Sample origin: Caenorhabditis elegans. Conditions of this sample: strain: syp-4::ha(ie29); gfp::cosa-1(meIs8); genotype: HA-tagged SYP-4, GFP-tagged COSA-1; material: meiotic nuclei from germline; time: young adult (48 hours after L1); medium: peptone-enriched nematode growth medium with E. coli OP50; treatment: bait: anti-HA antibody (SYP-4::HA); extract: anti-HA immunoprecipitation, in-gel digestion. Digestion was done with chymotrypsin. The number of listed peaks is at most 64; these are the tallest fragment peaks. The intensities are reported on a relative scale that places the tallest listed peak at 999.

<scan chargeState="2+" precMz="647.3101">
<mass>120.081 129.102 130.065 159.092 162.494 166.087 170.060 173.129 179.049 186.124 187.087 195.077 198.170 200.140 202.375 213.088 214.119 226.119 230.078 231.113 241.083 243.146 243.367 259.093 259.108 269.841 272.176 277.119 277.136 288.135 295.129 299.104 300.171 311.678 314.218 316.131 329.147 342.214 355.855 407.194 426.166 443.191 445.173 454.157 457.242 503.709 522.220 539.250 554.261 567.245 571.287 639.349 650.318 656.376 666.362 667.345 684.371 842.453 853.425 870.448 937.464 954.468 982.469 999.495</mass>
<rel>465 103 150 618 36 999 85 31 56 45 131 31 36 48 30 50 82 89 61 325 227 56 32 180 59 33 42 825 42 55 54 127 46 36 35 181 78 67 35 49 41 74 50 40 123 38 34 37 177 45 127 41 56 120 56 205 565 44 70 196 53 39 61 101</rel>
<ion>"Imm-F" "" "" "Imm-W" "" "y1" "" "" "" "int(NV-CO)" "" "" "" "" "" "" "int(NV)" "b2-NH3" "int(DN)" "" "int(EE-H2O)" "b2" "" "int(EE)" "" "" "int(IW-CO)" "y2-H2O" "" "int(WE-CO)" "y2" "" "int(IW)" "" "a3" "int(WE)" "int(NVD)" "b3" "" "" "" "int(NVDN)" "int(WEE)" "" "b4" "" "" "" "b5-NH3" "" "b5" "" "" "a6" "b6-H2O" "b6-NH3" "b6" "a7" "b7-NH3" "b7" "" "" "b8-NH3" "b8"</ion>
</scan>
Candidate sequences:
1) KNVDNIWEEF	99%
Mods: none
Calculated monoisotopic mass: 1292.6037 Da
Error: +1.5 ppm
Share of listed intensity explained: 76%
Backbone bonds with an ion: 8 of 9
Taxon: Caenorhabditis elegans
Order not shown by the fragments: K1-N2